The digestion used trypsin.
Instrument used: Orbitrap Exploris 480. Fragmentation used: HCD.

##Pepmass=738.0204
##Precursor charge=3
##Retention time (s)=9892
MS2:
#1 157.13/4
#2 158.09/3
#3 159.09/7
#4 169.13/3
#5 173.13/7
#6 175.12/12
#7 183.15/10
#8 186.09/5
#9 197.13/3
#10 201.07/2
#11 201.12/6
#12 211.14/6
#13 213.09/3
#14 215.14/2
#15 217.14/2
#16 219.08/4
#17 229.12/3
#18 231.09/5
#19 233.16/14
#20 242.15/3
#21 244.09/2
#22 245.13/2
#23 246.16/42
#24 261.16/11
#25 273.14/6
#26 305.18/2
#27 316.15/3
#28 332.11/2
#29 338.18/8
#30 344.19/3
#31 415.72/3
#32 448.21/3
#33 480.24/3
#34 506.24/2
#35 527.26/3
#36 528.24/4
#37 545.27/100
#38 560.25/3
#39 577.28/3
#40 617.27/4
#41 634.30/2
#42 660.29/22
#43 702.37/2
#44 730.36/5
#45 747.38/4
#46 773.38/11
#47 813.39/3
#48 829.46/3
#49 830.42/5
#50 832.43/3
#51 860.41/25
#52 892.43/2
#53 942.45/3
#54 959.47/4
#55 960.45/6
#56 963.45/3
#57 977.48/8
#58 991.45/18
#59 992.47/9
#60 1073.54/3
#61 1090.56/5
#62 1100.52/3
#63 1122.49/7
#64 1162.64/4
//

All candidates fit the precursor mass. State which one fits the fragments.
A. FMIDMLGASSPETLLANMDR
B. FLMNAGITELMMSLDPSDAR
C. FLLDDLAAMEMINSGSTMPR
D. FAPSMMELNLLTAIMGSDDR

The answer is FLMNAGITELMMSLDPSDAR, option B. Looking at matched b and y ions, we get 2 for A, 17 for B, 2 for C and 1 for D.

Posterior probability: 0.99
Fragment ions: y1-NH3 (158.09); internal SL-CO (173.13); y1 (175.12); internal NA (186.09); internal IT-H2O (197.13); internal MS-H2O (201.07); internal SL (201.12); internal DP (213.09); internal IT (215.14); internal LM-CO (217.14); internal MS (219.08); internal LD (229.12); a2 (233.16); internal AGI (242.15); internal LM (245.13); y2 (246.16); b2 (261.16); y5(2+) (273.14); internal SLD (316.15); y4 (448.21); b4 (506.24); y5-H2O (527.26); y5-NH3 (528.24); y5 (545.27); b5-NH3 (560.25); b5 (577.28); b6-NH3 (617.27); b6 (634.30); y6 (660.29); b7-NH3 (730.36); b7 (747.38); y7 (773.38); b8-H2O (830.42); y8 (860.41); b9-H2O (959.47); b9-NH3 (960.45); b9 (977.48); y9 (991.45); b10 (1090.56); y10 (1122.49)